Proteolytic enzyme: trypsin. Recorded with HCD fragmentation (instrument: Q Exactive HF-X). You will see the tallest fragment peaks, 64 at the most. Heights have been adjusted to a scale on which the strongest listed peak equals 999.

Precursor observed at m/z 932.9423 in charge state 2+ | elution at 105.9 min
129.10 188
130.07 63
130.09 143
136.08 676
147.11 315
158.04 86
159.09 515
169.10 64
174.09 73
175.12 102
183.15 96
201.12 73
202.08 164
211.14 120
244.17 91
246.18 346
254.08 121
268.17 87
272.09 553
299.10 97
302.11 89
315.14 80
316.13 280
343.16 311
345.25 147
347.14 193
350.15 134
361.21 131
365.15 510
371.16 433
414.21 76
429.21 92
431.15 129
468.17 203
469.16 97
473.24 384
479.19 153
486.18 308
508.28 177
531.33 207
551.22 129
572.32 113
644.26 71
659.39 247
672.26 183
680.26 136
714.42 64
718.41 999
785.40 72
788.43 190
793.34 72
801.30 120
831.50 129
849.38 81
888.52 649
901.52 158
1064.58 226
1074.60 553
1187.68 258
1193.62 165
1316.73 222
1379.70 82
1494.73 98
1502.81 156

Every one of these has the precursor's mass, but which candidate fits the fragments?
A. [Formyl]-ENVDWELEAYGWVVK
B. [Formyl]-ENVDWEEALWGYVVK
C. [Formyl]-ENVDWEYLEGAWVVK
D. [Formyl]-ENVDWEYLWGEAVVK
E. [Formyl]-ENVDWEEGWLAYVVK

C - [Formyl]-ENVDWEYLEGAWVVK.

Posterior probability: 0.90
Interpreted peaks:
129.10,y1-H2O
130.09,y1-NH3
136.08,Y immonium
147.11,y1
158.04,b1
159.09,W immonium
246.18,y2
254.08,b2-H2O
272.09,b2
302.11,int DW
315.14,int GAW
316.13,int WE
343.16,a3
345.25,y3
371.16,b3
414.21,int GAWV
431.15,int DWE
468.17,b4-H2O
469.16,b4-NH3
479.19,int WEY
486.18,b4
531.33,y4
659.39,y6
672.26,b5
788.43,y7
801.30,b6
901.52,y8
1064.58,y9
1193.62,y10
1379.70,y11
1494.73,y12